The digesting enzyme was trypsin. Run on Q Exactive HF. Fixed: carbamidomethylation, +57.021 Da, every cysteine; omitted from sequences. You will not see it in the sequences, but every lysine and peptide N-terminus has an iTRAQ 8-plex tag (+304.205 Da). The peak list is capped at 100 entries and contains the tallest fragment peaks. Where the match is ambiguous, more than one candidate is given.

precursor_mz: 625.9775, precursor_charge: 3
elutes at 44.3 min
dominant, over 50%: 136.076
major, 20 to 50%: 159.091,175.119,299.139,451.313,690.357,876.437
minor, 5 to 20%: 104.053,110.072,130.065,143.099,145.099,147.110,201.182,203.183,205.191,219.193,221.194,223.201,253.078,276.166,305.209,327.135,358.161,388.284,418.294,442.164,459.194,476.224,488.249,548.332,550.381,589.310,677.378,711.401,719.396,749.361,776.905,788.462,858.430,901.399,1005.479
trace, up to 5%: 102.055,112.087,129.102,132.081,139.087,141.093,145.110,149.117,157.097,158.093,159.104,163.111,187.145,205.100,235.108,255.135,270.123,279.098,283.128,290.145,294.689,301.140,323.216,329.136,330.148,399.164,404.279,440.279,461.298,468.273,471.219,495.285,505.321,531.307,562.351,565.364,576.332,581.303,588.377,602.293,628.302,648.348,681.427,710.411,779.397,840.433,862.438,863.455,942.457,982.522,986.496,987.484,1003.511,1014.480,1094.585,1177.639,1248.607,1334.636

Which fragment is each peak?
175.12 = y1 +R | 276.17 = y2 +T | 488.25 = y4 +PD | 602.29 = y5 +N | 749.36 = y6 +F | 862.44 = y7 +L | 581.30 = y10++ +EGL | 1248.61 = y11 +S | 468.27 = b1 +Y | 628.30 = b2 +C | 901.40 = b5 +SEG | 1014.48 = b6 +L | 158.09 = y1-NH3 | 471.22 = y4-NH3 | 440.28 = a1 | 986.50 = a6 | 102.06 = imm(E) | 112.09 = imm(R-NH3) | 136.08 = imm(Y)

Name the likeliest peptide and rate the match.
{"YCSEGLLFNPDTR": 0.99}

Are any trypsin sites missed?
Count: 0.

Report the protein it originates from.
Chondroitin proteoglycan 2 (C7M84_000122, A0A3R7QJV2), residues 237 to 249; it is shared, with other genes numbering 2.

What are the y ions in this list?
y1, y2, y4, y5, y6, y7, y10 and y11.

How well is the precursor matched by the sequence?
The m/z calculates to 625.9786, so the error is -1.7 ppm.